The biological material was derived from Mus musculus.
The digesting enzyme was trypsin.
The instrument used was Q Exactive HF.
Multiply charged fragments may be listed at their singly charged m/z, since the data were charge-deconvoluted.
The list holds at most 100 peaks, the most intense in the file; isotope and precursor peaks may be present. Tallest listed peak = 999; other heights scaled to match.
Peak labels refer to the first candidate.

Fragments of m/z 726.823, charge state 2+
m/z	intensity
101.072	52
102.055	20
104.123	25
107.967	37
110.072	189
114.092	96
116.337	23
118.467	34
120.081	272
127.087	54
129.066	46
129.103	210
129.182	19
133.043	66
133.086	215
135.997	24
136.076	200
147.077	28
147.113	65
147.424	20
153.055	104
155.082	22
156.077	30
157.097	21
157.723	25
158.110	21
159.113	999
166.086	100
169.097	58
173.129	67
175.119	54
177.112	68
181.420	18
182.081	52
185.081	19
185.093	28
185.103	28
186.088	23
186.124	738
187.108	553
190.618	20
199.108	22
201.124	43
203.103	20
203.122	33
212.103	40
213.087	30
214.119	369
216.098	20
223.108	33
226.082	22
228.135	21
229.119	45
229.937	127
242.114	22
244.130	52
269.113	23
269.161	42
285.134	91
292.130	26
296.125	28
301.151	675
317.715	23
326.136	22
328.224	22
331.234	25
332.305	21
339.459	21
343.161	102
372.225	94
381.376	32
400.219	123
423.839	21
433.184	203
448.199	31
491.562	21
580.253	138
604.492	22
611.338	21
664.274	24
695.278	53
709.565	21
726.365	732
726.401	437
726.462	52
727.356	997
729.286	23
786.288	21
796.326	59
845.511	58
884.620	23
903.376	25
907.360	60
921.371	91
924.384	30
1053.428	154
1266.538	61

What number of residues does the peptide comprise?
Residues: 12.

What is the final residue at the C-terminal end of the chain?
Asparagine (N).

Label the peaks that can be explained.
a2 (159.113), internal-VN-CO (186.124), b3 (301.151), b2 (187.108), internal-VN (214.119), imm(F) (120.081), y3 (433.184), imm(Y) (136.076), imm(H) (110.072), y8 (1053.428), y4 (580.253), b4 (400.219), internal-NVE (343.161), a4 (372.225), internal-FH (285.134), y10 (1266.538), y7-NH3 (907.360), y6 (796.326), b2-H2O (169.097), y5 (695.278), imm(Q) (101.072), internal-VE (229.119), internal-VE-CO (201.124), internal-FHY (448.199), y7 (924.384), y2 (296.125), imm(E) (102.055)

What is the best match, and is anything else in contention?
1. SVNVEQTDFHYN 0.99